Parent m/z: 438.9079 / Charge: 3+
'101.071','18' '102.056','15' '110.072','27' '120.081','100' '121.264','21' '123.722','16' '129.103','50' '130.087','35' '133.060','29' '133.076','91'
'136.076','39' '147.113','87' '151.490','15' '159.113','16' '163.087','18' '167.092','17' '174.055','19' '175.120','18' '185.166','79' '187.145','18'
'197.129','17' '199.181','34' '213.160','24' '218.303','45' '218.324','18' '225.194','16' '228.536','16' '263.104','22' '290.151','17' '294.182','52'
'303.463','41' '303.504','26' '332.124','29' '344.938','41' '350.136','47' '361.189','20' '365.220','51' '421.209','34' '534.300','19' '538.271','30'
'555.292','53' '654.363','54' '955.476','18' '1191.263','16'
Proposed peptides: {"LVFDSVVW[+3.9949]AFK": "high"}
Mods: oxidation to kynurenine on W8 | Calculated mass: 1313.7020 Da | Share of listed intensity explained: 48% | Backbone bonds with an ion: 6 of 10 | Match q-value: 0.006 | Protein: Exportin-1 (emb, Q9TVM2) | Protein's organism: Drosophila melanogaster | Measured neutral mass: 1313.702 Da | Residues whose order the peaks leave open: L1-V2, F3-V6
Peak assignments:
| m/z | ion |
|---|---|
| 120.081 | Imm-F |
| 129.103 | y1-H2O |
| 130.087 | y1-NH3 |
| 147.113 | y1 |
| 185.166 | a2 |
| 213.160 | b2 |
| 294.182 | y2 |
| 332.124 | FDS-H2O internal |
| 350.136 | FDS internal |
| 361.189 | VW[+3.9949]A internal |
| 365.220 | y3 |
| 538.271 | y4-NH3 |
| 555.292 | y4 |
| 654.363 | y5 |

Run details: Species of origin: Drosophila melanogaster. Conditions of this sample: material: cultured cells; medium: Schneider's Drosophila medium; time: 48 h. The protein sample was treated with trypsin for digestion. Spectra from Q Exactive HF, fragmentation method HCD.